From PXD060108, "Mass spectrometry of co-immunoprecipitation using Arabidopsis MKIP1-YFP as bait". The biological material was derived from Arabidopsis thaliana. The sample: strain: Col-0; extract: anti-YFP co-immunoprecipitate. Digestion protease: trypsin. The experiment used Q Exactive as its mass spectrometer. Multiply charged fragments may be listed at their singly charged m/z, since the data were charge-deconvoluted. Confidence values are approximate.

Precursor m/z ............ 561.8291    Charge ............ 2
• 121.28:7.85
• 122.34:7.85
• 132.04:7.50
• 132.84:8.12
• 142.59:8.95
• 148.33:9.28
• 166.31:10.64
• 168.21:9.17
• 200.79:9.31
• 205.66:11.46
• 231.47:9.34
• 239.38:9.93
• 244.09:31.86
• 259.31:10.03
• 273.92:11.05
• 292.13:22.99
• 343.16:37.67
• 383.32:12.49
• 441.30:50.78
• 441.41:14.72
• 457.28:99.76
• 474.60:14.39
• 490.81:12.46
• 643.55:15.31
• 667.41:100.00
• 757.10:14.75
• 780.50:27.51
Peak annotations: 667.41 y7, 457.28 y5, 343.16 b3, 244.09 b2, 780.50 y8
Likeliest peptide: NEVLPLPGVGK, probability 90%
Mods: none | Molecular formula: C51H87N13O15 | Theoretical neutral mass: 1121.6445 Da | Precursor error: -0.7 ppm | Explained intensity: 51% | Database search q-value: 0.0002 | Precursor neutral mass: 1121.644 Da | Order not fixed by the main ion series: N1-E2, P5-L6, P7-K11